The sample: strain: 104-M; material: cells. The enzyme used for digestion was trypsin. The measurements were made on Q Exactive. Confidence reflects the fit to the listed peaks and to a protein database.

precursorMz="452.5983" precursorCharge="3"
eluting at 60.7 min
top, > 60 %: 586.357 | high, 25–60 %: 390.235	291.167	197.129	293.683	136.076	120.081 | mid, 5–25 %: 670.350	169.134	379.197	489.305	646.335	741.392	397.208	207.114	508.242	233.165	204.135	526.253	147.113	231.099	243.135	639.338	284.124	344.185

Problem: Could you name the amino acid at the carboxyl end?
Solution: K, that is, lysine.

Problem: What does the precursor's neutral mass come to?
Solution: The m/z less the proton mass (1.00728), all multiplied by 3, is 1354.773 Da.

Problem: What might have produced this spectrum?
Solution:
- ELATELLPVVSGK (prob. 0.99)

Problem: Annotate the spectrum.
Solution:
y1	147.113
int PV-CO	169.134
int PV	197.129
y2	204.135
int TE	231.099
b2	243.135
y3	291.167
y6++	293.683
int TEL	344.185
y4	390.235
b4-H2O	397.208
y5	489.305
b5-H2O	526.253
y6	586.357
b6-H2O	639.338

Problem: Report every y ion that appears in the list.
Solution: y1, y2, y3, y4, y5 and y6.

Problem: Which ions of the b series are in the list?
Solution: b2.